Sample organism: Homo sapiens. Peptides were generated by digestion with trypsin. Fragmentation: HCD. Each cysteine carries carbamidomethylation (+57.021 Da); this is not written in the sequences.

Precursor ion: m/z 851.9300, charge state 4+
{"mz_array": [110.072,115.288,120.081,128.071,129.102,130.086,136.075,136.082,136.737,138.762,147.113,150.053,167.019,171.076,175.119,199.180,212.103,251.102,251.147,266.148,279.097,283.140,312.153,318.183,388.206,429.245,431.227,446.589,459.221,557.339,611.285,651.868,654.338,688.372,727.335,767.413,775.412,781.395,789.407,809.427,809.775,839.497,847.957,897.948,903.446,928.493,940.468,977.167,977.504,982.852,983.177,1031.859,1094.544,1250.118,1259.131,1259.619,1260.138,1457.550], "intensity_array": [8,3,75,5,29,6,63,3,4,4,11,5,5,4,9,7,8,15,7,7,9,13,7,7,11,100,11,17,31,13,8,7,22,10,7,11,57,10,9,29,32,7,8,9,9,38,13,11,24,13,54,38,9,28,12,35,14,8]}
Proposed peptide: [Gln->pyro-Glu]-QTVFYLEDYLTVRRGEEIYGTISMKPNAK
Certainty: 90%
Modifications: cyclisation to pyroglutamate on the N-terminus | Calculated monoisotopic mass: 3403.7122 Da | Backbone bonds with an ion: 11 of 28 | Protein match: Protein arginine N-methyltransferase 8 (PRMT8, Q9NR22) | Location: 337-365 | Neutral mass: 3403.691 Da | Residues whose order the peaks leave open: Q1-V3, L6-D8, Y9-E16, E17-T21, P26-A28
What each peak is: 120.081 (imm. F), 129.102 (y1-H2O), 130.086 (y1-NH3), 136.075 (imm. Y), 147.113 (y1), 212.103 (int. PN), 251.102 (int. DY-CO), 279.097 (int. DY), 283.140 (int. PNA), 312.153 (b3), 388.206 (y7++), 429.245 (y4), 431.227 (a4), 459.221 (b4), 557.339 (y5), 688.372 (y6), 775.412 (y7), 809.427 (y21+++), 928.493 (y24+++), 977.504 (b16++), 982.852 (y25+++), 1031.859 (y26+++), 1250.118 (b21-H2O++), 1259.131 (b21++)